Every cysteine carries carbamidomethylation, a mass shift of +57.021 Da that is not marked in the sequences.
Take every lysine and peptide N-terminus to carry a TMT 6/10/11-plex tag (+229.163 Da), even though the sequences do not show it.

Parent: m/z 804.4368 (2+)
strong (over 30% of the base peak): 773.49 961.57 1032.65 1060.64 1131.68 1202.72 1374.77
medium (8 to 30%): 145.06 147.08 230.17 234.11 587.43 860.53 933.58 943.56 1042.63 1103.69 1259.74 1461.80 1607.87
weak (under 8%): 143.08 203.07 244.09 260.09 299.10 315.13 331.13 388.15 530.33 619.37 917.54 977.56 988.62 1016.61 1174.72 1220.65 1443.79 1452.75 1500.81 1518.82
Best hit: KADSTVAAGDSGA
Estimated probability: 99%
Chemical formula: C61[13C]8H116N16[15N]2O25 | Explained intensity: 94%
Interpreted peaks: 147.08 (y2); 234.11 (y3); 587.43 (b1); 773.49 (b3); 860.53 (b4); 961.57 (b5); 1060.64 (b6); 1131.68 (b7); 1202.72 (b8); 1259.74 (b9); 1374.77 (b10); 1461.80 (b11); 1518.82 (b12); 331.13 (y4-H2O); 388.15 (y5-H2O); 943.56 (b5-H2O); 1042.63 (b6-H2O); 1443.79 (b11-H2O); 1500.81 (b12-H2O); 933.58 (a5); 1032.65 (a6); 1103.69 (a7); 1174.72 (a8); 1607.87 (parent); 143.08 (int(AA)); 145.06 (int(SG)); 203.07 (int(DS)); 244.09 (int(AGD)); 260.09 (int(GDS)); 315.13 (int(AAGD)); 230.17 (whole tag)

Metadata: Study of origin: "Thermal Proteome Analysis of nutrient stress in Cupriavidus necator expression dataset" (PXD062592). Origin (species): Cupriavidus necator H16. Experimental condition: strain: H16; material: cells. Proteolytic enzyme: trypsin. The mass spectrometer used for acquisition was Q Exactive. Fragments with a clear isotope pattern were recalculated as singly charged ions.